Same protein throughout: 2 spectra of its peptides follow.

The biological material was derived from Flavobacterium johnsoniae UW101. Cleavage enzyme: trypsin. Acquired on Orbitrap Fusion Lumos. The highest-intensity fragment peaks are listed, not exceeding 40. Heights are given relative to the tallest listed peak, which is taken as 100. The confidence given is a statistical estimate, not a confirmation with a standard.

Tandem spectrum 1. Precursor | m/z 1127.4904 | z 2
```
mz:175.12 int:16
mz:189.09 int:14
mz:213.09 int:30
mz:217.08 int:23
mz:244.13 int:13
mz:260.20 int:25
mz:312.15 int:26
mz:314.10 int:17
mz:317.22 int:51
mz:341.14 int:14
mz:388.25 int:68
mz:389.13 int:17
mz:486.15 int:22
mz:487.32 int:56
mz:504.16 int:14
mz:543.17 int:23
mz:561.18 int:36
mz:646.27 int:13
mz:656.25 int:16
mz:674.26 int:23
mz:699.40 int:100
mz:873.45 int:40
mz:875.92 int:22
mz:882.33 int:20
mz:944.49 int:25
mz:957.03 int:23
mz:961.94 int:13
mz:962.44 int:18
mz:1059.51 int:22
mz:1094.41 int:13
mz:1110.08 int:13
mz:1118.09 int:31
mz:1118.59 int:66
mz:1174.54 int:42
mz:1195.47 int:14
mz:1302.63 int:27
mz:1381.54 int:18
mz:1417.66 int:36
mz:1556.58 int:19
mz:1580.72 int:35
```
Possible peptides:
1) DTDGDGIYDKDDAC[Propionamide]PDVAGLK (0.90)
Ion assignments: 699.40: y7; 388.25: y4; 487.32: y5; 317.22: y3; 1174.54: y11; 873.45: y8; 561.18: b6; 1417.66: y13; 1580.72: y14; 213.09: internal PD; 1302.63: y12; 312.15: internal PDV; 944.49: y9; 260.20: y2; 674.26: b7; 217.08: b2; 543.17: b6-H2O; 1059.51: y10; 875.92: y16++; 486.15: b5-H2O; 962.44: y18++ 13C; 1381.54: b13; 389.13: b4; 314.10: b3-H2O; 656.25: b7-H2O; 189.09: a2; 504.16: b5; 1195.47: b11; 646.27: a7; 244.13: internal DK; 961.94: y18++

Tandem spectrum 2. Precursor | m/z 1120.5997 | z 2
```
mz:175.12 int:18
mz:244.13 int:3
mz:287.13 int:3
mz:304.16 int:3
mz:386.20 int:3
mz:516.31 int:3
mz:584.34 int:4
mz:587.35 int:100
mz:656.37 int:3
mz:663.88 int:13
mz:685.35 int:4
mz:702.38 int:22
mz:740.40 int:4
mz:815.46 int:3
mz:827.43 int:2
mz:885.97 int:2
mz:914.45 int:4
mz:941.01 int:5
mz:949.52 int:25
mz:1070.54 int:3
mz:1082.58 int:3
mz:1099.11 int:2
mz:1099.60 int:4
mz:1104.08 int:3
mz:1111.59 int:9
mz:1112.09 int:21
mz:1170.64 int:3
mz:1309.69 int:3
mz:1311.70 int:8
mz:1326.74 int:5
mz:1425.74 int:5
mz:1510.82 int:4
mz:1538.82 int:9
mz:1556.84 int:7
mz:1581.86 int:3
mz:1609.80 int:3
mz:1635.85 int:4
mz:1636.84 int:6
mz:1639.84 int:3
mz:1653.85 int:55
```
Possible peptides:
1) INDKLSQDRANAVLN[Deamidated]ALVER (0.99)
Ion assignments: 587.35: y5; 1653.85: b15; 949.52: y17++; 702.38: y6; 1112.09: parent-NH3++; 175.12: y1; 663.88: y12++; 1111.59: parent-H2O++; 1538.82: b14; 1636.84: b15-NH3; 941.01: y17-NH3++; 1425.74: b13; 1326.74: y12; 1510.82: a14; 1099.60: y10; 685.35: y6-NH3; 914.45: b8; 584.34: b5; 1635.85: b15-H2O; 1082.58: y10-NH3; 1170.64: y11; 516.31: y4; 815.46: y7; 287.13: y2-NH3; 386.20: y3-NH3; 304.16: y2; 1639.84: y15-NH3; 244.13: internal DK; 827.43: b15++

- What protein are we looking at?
  OmpA/MotB domain protein (Fjoh_0697, A5FM39).

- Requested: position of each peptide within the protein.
  DTDGDGIYDKDDACPDVAGLK (220-240), INDKLSQDRANAVLNALVER (422-441).

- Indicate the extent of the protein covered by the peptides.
  The covered part amounts to 41 of 487 residues (8%).